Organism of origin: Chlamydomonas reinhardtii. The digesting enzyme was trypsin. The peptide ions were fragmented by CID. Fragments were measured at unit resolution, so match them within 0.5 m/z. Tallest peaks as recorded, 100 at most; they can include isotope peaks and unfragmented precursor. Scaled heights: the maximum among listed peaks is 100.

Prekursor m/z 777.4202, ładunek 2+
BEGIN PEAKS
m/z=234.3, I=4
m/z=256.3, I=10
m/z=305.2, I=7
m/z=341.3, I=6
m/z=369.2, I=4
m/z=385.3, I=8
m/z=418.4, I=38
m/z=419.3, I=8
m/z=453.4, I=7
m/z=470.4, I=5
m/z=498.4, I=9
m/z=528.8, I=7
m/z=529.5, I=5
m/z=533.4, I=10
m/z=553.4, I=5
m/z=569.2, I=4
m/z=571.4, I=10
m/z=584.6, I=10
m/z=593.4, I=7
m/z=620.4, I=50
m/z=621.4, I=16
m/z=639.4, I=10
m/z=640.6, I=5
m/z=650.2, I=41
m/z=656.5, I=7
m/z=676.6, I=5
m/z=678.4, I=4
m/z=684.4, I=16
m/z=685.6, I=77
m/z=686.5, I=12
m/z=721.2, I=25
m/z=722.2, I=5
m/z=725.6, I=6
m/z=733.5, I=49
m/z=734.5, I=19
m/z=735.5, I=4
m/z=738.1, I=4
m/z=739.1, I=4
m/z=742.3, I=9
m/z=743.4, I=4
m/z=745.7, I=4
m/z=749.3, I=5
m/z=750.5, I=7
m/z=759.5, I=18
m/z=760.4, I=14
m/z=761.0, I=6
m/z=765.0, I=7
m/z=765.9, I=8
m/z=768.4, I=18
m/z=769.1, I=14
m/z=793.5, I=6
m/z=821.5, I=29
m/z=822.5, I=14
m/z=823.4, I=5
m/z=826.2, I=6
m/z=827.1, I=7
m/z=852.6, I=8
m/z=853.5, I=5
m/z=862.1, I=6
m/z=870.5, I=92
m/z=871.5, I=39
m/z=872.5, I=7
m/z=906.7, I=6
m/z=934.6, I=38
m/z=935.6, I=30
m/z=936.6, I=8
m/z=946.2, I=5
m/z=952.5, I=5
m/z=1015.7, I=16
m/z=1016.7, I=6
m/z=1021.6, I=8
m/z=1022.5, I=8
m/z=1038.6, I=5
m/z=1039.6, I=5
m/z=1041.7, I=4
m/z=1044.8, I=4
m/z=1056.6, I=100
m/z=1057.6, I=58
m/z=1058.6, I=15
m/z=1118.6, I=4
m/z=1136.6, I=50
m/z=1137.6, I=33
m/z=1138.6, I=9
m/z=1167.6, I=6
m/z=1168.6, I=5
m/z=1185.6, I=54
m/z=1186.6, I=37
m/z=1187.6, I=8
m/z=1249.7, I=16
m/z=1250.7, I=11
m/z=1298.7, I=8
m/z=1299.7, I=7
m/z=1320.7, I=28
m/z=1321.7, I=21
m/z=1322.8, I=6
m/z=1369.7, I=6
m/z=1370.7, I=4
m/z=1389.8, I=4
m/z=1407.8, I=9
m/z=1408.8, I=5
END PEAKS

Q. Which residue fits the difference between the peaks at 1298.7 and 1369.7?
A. The peaks are 71.0 apart, matching alanine (A) with residue mass 71.0.

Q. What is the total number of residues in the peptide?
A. Length: 14 residues.

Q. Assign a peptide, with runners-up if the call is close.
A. LAALEWHISDLASK, probability 99%

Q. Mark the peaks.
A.
  234.3 y2
  305.2 y3
  418.4 y4
  533.4 y5
  620.4 y6
  733.5 y7
  870.5 y8
  1056.6 y9
  1185.6 y10
  593.4 y10^2+
  1298.7 y11
  650.2 y11^2+
  1369.7 y12
  685.6 y12^2+
  721.2 y13^2+
  256.3 b3
  369.2 b4
  498.4 b5
  684.4 b6
  821.5 b7
  934.6 b8
  1021.6 b9
  1136.6 b10
  1249.7 b11
  1320.7 b12
  1407.8 b13
  852.6 y8-H2O
  1038.6 y9-H2O
  1167.6 y10-H2O
  584.6 y10-H2O^2+
  1118.6 b10-H2O
  1389.8 b13-H2O
  341.3 a4
  470.4 a5
  793.5 a7
  768.4 precursor-H2O^2+
  419.3 y4 isotope
  621.4 y6 isotope
  734.5 y7 isotope
  822.5 b7 isotope
  871.5 y8 isotope
  1057.6 y9 isotope
  1137.6 b10 isotope
  1186.6 y10 isotope
  1250.7 b11 isotope
  1299.7 y11 isotope
  1321.7 b12 isotope
  1370.7 y12 isotope
  1408.8 b13 isotope

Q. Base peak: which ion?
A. The peak at m/z 1056.6 is assigned to y9, which represents the last 9 residues (WHISDLASK), charge 1+.

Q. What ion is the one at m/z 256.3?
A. m/z 256.3: b3, the first 3 residues (LAA), charge 1+.

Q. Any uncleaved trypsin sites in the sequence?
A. Missed sites: 0.